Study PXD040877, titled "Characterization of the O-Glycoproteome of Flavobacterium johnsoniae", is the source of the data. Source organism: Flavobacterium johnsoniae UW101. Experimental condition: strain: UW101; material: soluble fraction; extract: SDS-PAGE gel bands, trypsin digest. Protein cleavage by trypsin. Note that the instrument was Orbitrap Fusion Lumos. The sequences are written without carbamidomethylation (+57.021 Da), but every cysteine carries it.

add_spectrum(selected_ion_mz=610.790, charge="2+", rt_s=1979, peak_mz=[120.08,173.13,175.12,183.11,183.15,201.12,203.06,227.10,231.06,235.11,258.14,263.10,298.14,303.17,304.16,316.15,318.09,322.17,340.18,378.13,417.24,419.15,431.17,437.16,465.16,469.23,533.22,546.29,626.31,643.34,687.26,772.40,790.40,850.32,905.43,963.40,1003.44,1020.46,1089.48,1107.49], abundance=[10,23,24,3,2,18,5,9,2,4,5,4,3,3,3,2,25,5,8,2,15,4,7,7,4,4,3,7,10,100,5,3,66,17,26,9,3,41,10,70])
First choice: ISDDFPELER
Confidence: 99%
Other possibilities: nothing close
Modifications: none
Matched intensity: 90%
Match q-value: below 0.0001
Protein: histidine kinase (Fjoh_3820, A5FD80)
Neutral mass: 1219.565 Da
Order not shown by the fragments: none
Fragment ions: 120.08 is imm F, 173.13 is a2, 175.12 is y1, 183.11 is b2-H2O, 201.12 is b2, 203.06 is internal SD, 227.10 is internal PE, 231.06 is internal DD, 235.11 is internal DF-CO, 263.10 is internal DF, 298.14 is b3-H2O, 304.16 is y2, 316.15 is b3, 318.09 is internal SDD, 322.17 is y5++, 340.18 is internal PEL, 378.13 is internal DDF, 417.24 is y3, 431.17 is b4, 465.16 is internal SDDF, 469.23 is internal PELE, 546.29 is y4, 626.31 is y5-NH3, 643.34 is y5, 772.40 is y6-H2O, 790.40 is y6, 905.43 is y7, 1020.46 is y8, 1089.48 is y9-H2O, 1107.49 is y9